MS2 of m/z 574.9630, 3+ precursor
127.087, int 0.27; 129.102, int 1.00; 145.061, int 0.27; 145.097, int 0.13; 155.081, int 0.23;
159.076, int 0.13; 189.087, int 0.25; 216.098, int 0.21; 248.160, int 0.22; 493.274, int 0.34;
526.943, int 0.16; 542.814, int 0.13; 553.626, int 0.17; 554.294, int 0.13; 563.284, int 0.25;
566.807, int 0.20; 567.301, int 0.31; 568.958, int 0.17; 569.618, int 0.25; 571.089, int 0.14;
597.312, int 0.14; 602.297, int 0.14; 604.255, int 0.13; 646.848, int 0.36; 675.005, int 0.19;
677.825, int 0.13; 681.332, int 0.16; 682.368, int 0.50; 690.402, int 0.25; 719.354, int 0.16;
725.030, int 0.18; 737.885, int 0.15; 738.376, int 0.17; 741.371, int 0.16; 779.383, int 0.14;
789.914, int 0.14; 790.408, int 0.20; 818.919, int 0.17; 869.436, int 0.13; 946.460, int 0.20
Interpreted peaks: y2 at 248.160; y6 at 719.354; y10^2 at 597.312; y11^2 at 646.848; y12^2 at 682.368; y14^2 at 789.914; y14^3 at 526.943; b2 at 145.061; y13-NH3^2 at 737.885; p-CH4SO^3 at 553.626; p-H2O^3 at 568.958; y14^2 iso1 at 790.408
Candidate sequences:
1. SGSQAVKAM(ox)KEENVKT (highly likely, 90%)
Modified residues: oxidation on M9
Elemental formula: C70H123N21O27S
Calculated monoisotopic mass: 1721.8618 Da
Precursor error: +3.1 ppm
Bond coverage: 6 of 15
From protein: Carbamoyl-phosphate synthase [ammonia], mitochondrial (CPS1, P31327)
Stretches of unproven order: S1-G2, S3-Q4, K7-K10, E11-V14, K15-T16

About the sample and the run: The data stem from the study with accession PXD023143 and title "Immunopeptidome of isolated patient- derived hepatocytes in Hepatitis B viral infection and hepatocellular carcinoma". The sample derives from Homo sapiens. Sample details: extract: HLA-I bound peptides (immunoprecipitation). The workflow contained no protease digestion step. The mass spectrometer used was Orbitrap Fusion Lumos, with HCD as the fragmentation method.